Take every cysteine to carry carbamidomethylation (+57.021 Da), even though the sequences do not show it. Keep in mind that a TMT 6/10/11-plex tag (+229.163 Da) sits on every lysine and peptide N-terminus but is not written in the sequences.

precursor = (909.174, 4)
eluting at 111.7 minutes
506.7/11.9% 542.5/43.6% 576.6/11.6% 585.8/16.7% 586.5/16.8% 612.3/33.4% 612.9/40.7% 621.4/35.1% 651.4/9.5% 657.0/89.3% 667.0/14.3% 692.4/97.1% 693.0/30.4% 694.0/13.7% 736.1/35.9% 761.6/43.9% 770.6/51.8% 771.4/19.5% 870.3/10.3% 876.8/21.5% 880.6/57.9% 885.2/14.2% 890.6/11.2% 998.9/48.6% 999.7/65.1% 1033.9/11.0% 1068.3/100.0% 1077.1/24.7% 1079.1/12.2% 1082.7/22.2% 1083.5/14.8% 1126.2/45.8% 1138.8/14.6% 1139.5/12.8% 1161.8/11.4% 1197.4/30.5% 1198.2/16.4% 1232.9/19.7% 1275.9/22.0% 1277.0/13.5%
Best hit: RPAASSAAAASAAASS(+79.97)PAGGGGEAQELLEHCGVCR
Match confidence: 85%
Not ruled out: other (confidence 15%)
Chemical formula: C141[13C]4H239N47[15N]O55PS2
Calculated monoisotopic mass: 3632.6664 Da
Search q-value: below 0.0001
Protein's organism: Mus musculus
Neutral mass: 3632.667 Da
Annotated peaks: 542.5: b(10)^2, 585.8: b(11)^2, 621.4: b(12)^2, 651.4: y(5), 657.0: b(13)^2, 692.4: b(14)^2, 736.1: b(15)^2, 770.6: b(16)-H3PO4^2, 885.2: prec-H3PO4^4, 998.9: y(19)^2, 1077.1: y(21)-H3PO4^2, 1082.7: y(20)^2, 1126.2: y(21)^2, 1161.8: y(22)^2, 1197.4: y(23)^2 or b(26)-H3PO4^2, 1232.9: y(24)^2, 1275.9: y(25)^2

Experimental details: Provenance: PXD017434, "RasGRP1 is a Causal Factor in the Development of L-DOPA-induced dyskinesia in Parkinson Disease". The origin of the sample is Mus musculus. Sample details: material: striatum; treatment: L-DOPA; extract: phosphopeptide enrichment (Fe-NTA). Digest: trypsin. Mass spectrometer Orbitrap Fusion, fragmentation CID. Low-resolution MS/MS; allow 0.5 m/z on fragment masses.